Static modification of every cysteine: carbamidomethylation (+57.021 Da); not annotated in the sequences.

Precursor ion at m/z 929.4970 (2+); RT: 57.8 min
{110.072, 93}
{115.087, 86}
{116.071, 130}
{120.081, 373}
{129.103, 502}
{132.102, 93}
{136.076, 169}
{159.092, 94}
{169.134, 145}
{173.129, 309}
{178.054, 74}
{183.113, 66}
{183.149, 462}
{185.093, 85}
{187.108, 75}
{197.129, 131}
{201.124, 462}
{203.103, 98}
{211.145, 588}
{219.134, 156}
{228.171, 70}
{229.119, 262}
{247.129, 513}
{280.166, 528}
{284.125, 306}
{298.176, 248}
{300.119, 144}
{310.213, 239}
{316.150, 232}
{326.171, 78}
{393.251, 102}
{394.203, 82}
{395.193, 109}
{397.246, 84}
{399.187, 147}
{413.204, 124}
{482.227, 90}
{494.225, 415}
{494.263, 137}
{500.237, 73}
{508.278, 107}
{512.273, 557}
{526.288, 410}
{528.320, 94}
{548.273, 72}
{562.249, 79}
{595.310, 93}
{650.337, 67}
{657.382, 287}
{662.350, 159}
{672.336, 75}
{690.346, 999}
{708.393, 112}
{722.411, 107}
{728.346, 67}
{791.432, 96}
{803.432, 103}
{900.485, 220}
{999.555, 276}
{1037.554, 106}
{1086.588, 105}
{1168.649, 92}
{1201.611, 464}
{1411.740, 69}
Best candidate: KYSDPVPLVSDPLSLDI (high)
Calculated monoisotopic mass: 1856.9771 Da
Mass error: +1.2 ppm
Intensity explained: 54%
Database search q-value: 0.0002
Precursor neutral mass: 1856.979 Da
Residues the ladder does not order: K1-D4, P5-V6, P7-L8, P12-L13, S14-L15
Ion assignments:
{110.072, 93} (none)
{115.087, 86} (none)
{116.071, 130} (none)
{120.081, 373} (none)
{129.103, 502} (none)
{132.102, 93} (y1+)
{136.076, 169} (imm. Y)
{159.092, 94} (none)
{169.134, 145} (none)
{173.129, 309} (none)
{178.054, 74} (none)
{183.113, 66} (none)
{183.149, 462} (none)
{185.093, 85} (none)
{187.108, 75} (none)
{197.129, 131} (none)
{201.124, 462} (none)
{203.103, 98} (none)
{211.145, 588} (none)
{219.134, 156} (none)
{228.171, 70} (none)
{229.119, 262} (y2-H2O+)
{247.129, 513} (y2+)
{280.166, 528} (int(PLS-H2O))
{284.125, 306} (none)
{298.176, 248} (int(PLS))
{300.119, 144} (int(SDP))
{310.213, 239} (int(VPL))
{316.150, 232} (int(SLD))
{326.171, 78} (int(DPL))
{393.251, 102} (none)
{394.203, 82} (none)
{395.193, 109} (none)
{397.246, 84} (int(PLVS))
{399.187, 147} (int(SDPV))
{413.204, 124} (int(SDPL))
{482.227, 90} (none)
{494.225, 415} (b4+)
{494.263, 137} (none)
{500.237, 73} (none)
{508.278, 107} (none)
{512.273, 557} (int(PLVSD))
{526.288, 410} (int(PLSLD))
{528.320, 94} (none)
{548.273, 72} (none)
{562.249, 79} (none)
{595.310, 93} (none)
{650.337, 67} (none)
{657.382, 287} (y6+)
{662.350, 159} (a6+)
{672.336, 75} (b6-H2O+)
{690.346, 999} (b6+)
{708.393, 112} (none)
{722.411, 107} (none)
{728.346, 67} (none)
{791.432, 96} (none)
{803.432, 103} (none)
{900.485, 220} (b8+)
{999.555, 276} (b9+)
{1037.554, 106} (none)
{1086.588, 105} (b10+)
{1168.649, 92} (y11+)
{1201.611, 464} (b11+)
{1411.740, 69} (b13+)

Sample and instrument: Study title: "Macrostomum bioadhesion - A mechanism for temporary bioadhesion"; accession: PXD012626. organism=Macrostomum lignano. For digestion, Lys-N was used. Recorded with HCD fragmentation (instrument: Q Exactive).